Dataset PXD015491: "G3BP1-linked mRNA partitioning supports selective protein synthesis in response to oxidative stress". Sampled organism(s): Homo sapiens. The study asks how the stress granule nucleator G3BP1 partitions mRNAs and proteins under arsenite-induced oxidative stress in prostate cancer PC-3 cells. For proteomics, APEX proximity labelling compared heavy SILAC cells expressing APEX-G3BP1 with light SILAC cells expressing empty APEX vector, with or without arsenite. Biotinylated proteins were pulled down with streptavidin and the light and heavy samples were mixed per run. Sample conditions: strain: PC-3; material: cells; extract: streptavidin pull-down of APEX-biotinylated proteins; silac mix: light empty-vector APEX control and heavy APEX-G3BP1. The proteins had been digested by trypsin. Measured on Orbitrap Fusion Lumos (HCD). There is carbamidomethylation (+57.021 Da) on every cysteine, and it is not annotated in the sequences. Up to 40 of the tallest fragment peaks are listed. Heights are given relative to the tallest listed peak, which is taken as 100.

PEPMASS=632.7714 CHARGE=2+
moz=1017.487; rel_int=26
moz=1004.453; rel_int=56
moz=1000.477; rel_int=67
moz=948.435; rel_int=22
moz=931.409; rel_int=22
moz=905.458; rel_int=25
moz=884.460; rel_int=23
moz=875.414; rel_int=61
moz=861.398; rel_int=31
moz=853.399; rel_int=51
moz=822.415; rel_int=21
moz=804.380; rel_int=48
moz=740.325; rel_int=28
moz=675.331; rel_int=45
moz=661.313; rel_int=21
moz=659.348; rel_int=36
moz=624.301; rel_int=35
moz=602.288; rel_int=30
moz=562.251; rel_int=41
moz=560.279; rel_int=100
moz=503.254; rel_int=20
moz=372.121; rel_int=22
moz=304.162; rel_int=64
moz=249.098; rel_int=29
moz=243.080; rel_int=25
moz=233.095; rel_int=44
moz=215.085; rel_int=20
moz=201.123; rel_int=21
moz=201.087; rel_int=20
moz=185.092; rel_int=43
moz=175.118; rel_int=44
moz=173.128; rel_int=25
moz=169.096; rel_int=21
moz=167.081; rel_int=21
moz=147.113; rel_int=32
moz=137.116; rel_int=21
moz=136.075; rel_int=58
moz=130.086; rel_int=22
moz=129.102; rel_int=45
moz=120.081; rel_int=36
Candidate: EMEAELE[Methyl]DER [0.55] or EMEAELED[Methyl]ER [0.30]
Localization is not certain.
Organism: Homo sapiens
Peak assignments, taking the likeliest candidate: 304.162 is y2, 875.414 is y7, 1004.453 is y8, 804.380 is y6, 675.331 is y5, 175.118 is y1, 233.095 is a2, 562.251 is y4, 243.080 is b2-H2O, 372.121 is b3-H2O